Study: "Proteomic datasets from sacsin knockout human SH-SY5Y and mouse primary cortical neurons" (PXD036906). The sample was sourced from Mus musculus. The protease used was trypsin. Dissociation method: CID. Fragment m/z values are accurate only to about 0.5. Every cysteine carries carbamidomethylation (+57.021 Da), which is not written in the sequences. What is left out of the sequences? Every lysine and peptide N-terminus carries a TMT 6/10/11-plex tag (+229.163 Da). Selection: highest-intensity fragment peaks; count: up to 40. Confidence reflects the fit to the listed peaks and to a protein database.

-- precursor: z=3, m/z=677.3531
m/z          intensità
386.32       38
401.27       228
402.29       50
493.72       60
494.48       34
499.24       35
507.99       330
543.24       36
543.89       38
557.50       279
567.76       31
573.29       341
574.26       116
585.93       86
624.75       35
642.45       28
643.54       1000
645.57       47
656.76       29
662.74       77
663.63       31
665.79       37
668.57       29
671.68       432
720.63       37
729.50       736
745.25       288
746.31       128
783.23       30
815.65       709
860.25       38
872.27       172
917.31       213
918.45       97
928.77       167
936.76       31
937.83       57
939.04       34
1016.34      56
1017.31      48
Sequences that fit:
1. RPSTQSQVGDGDGDLIR, 99%
Mods: only the fixed ones | Explained intensity: 81% | Bond coverage: 9 of 16 | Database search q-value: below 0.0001 | Protein's organism: Mus musculus | Order taken from the database: P2-Q7, G11-D12, G13-D14
Explained peaks:
b10²⁺ 643.54
b12²⁺ 729.50
b14²⁺ 815.65
y5 573.29
b7²⁺ 507.99
y7 745.25
b8²⁺ 557.50
y3 401.27
y9 917.31
b15²⁺ 872.27
b16²⁺ 928.77
y7 13C 746.31
y5 13C 574.26
y9 13C 918.45
b9²⁺ 585.93
y10 1016.34
y3 13C 402.29
b1 386.32
y8 860.25